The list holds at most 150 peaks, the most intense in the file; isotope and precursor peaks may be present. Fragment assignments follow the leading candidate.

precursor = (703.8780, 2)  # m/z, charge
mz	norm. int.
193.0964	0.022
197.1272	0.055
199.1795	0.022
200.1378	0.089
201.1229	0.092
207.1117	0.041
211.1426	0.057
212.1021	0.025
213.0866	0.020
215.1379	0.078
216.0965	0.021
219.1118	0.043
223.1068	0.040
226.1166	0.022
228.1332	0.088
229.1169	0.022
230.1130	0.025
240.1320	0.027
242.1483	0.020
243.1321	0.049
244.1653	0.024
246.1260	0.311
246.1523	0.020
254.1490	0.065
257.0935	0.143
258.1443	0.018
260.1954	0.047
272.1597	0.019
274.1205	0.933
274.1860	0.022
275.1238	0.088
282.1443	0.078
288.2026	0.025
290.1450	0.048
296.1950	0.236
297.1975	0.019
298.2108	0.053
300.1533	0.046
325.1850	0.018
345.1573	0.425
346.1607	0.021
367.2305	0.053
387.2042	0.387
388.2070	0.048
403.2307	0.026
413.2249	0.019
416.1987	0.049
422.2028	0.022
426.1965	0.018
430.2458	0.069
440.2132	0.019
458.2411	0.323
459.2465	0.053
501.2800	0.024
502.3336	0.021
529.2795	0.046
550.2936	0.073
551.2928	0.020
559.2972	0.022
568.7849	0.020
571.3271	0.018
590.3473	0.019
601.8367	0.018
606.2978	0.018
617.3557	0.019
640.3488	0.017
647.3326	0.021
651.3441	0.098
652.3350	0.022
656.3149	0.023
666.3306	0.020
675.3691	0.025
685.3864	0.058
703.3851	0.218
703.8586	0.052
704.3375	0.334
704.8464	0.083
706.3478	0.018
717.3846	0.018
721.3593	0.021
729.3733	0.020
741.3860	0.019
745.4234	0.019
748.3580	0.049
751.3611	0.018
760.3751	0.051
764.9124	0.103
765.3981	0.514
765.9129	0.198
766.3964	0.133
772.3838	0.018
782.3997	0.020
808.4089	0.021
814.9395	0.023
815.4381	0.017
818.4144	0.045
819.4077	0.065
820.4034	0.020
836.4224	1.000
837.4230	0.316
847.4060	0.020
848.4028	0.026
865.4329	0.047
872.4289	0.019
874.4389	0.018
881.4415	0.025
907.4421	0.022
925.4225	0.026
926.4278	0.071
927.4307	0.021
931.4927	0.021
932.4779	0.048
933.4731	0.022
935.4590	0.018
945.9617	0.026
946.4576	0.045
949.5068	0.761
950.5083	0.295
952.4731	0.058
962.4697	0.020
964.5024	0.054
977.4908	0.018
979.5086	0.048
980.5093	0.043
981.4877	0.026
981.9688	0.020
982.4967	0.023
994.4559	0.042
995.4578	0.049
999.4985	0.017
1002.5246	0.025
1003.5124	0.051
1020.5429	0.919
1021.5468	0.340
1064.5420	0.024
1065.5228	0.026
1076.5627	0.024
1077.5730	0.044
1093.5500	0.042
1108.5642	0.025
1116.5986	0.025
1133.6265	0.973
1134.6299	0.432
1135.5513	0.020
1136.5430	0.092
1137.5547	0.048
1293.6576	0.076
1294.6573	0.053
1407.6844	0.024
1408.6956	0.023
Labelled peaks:
290.15	y(2) +DR
403.23	y(3) +I
550.29	y(4) +F
651.34	y(5) +T
836.42	y(7) +AN
949.51	y(8) +I
1020.54	y(9) +A
1133.63	y(10) +L
1293.66	y(11) +C[Carbamidomethyl]
647.33	y(11)^2+
274.12	b(2) +IC[Carbamidomethyl]
387.20	b(3) +L
458.24	b(4) +A
571.33	b(5) +I
748.36	y(6)-NH3
818.41	y(7)-H2O
931.49	y(8)-H2O
932.48	y(8)-NH3
1002.52	y(9)-H2O
1003.51	y(9)-NH3
1116.60	y(10)-NH3
246.13	a(2)
430.25	a(4)
201.12	internal ID-CO
216.10	internal NT
229.12	internal ID
298.21	internal LAI
345.16	internal C[Carbamidomethyl]LA
275.12	b(2) iso1
346.16	internal C[Carbamidomethyl]LA iso1
388.21	b(3) iso1
459.25	b(4) iso1
551.29	y(4) iso1
837.42	y(7) iso1
933.47	y(8)-NH3 iso1
950.51	y(8) iso1
1021.55	y(9) iso1
1134.63	y(10) iso1
1294.66	y(11) iso1
Top candidate: IC[Carbamidomethyl]LAIANTFIDR
Est. probability: 0.99
Not ruled out: none
Monoisotopic mass: 1405.7388 Da
Precursor mass error: +1.9 ppm
Bonds covered: 9 of 11
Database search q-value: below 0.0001
Measured neutral mass: 1405.741 Da

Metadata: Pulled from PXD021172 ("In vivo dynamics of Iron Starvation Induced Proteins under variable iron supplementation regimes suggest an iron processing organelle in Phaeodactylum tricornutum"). The analysed material came from Phaeodactylum tricornutum. Experimental condition: material: cells. The digesting enzyme was trypsin. Spectra were acquired on Q Exactive Plus.